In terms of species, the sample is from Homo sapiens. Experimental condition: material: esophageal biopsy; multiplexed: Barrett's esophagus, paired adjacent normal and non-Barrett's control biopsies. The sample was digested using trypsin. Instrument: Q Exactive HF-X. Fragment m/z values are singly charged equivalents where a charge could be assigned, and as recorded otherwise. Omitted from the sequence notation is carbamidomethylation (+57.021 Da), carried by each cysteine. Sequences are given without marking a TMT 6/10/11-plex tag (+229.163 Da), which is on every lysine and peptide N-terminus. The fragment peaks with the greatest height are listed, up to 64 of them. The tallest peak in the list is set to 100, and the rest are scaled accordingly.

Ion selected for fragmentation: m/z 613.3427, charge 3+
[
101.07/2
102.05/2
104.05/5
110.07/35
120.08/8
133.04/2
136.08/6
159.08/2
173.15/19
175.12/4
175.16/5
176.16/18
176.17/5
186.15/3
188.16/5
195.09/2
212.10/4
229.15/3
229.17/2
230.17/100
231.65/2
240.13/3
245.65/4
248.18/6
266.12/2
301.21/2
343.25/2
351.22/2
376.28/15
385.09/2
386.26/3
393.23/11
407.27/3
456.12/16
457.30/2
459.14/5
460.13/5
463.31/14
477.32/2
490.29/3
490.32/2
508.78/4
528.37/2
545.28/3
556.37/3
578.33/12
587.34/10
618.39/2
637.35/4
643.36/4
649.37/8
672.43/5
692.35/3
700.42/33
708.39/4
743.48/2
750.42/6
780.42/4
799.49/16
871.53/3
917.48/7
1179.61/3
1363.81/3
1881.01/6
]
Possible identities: {"YPPIVASMTADSK": "near certain"}
Mods: only the fixed ones | Elemental formula: C77[13C]8H138N16[15N]2O24S | Theoretical neutral mass: 1837.0061 Da | Precursor mass error: +0.1 ppm | Protein match: Large ribosomal subunit protein mL65 (MRPS30, Q9NP92) | Protein positions: 44-56 | Residues whose order the peaks leave open: A6-M8
Peaks accounted for:
[
101.07/2 <none>
102.05/2 <none>
104.05/5 <imm(M)>
110.07/35 <none>
120.08/8 <none>
133.04/2 <none>
136.08/6 <imm(Y)>
159.08/2 <none>
173.15/19 <none>
175.12/4 <none>
175.16/5 <none>
176.16/18 <none>
176.17/5 <none>
186.15/3 <none>
188.16/5 <none>
195.09/2 <none>
212.10/4 <none>
229.15/3 <none>
229.17/2 <none>
230.17/100 <cleaved tag>
231.65/2 <none>
240.13/3 <none>
245.65/4 <none>
248.18/6 <none>
266.12/2 <none>
301.21/2 <none>
343.25/2 <none>
351.22/2 <none>
376.28/15 <y1>
385.09/2 <none>
386.26/3 <none>
393.23/11 <b1>
407.27/3 <internal-PPIV>
456.12/16 <none>
457.30/2 <none>
459.14/5 <none>
460.13/5 <none>
463.31/14 <y2>
477.32/2 <none>
490.29/3 <b2>
490.32/2 <none>
508.78/4 <none>
528.37/2 <none>
545.28/3 <none>
556.37/3 <none>
578.33/12 <y3>
587.34/10 <b3>
618.39/2 <none>
637.35/4 <none>
643.36/4 <none>
649.37/8 <y4>
672.43/5 <a4>
692.35/3 <none>
700.42/33 <b4>
708.39/4 <none>
743.48/2 <none>
750.42/6 <y5>
780.42/4 <none>
799.49/16 <b5>
871.53/3 <none>
917.48/7 <none>
1179.61/3 <none>
1363.81/3 <none>
1881.01/6 <none>
]